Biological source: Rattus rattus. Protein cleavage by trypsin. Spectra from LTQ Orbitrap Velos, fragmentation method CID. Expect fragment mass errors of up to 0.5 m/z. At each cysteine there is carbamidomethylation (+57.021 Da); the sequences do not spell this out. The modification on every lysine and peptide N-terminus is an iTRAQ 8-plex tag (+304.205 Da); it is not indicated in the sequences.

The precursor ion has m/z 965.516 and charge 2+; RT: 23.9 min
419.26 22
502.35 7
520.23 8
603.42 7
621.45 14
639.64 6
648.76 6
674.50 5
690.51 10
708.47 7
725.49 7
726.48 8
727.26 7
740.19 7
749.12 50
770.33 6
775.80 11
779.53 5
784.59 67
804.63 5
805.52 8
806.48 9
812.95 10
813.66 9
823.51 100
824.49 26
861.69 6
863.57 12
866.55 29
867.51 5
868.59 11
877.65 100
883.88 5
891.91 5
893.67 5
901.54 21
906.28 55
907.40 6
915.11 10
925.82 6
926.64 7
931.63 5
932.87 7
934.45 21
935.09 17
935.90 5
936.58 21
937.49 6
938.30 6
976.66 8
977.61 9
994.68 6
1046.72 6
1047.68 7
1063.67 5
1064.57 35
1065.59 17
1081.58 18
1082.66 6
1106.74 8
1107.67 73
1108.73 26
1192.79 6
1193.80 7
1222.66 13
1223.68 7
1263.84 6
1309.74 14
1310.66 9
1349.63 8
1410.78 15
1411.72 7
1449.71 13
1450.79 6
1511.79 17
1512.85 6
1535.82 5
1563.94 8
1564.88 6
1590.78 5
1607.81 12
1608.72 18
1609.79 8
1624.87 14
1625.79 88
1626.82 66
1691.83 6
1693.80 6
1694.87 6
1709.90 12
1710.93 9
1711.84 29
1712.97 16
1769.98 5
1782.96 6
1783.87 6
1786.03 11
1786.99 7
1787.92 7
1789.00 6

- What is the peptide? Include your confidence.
  NTTSDLQKAGEGT (99%)

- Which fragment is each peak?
  b(1) 419.26, b(2)-H2O 502.35, b(2) 520.23, b(3)-H2O 603.42, b(3) 621.45, b(4)-H2O 690.51, b(4) 708.47, b(8)^2 749.12, b(9)^2 784.59, b(5)-H2O 805.52, b(5)-NH3 806.48, b(10)^2 812.95, b(5) 823.51, b(5) iso1 824.49, y(6) 866.55, y(6) iso1 867.51, b(11)^2 877.65, b(12)^2 906.28, b(6) 936.58, b(6) iso1 937.49, y(7)-H2O 976.66, y(7)-NH3 977.61, y(7) 994.68, b(7)-H2O 1046.72, b(7)-NH3 1047.68, b(7) 1064.57, b(7) iso1 1065.59, y(8) 1107.67, y(8) iso1 1108.73, y(9) 1222.66, y(9) iso1 1223.68, y(10) 1309.74, y(10) iso1 1310.66, y(11) 1410.78, y(11) iso1 1411.72, y(12) 1511.79, y(12) iso1 1512.85, b(10) 1624.87

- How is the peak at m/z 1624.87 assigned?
  You are looking at b(10) at m/z 1624.87, which corresponds to the first 10 residues (NTTSDLQKAG), charge 1+.

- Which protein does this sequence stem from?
  Hepatoma-derived growth factor-related protein 3 (Hdgfl3, Q923W4, Rattus norvegicus), residues 190 to 202.

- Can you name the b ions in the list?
  b1, b2, b3, b4, b5, b6, b7, b8, b9, b10, b11 and b12.

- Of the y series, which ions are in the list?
  y6, y7, y8, y9, y10, y11 and y12.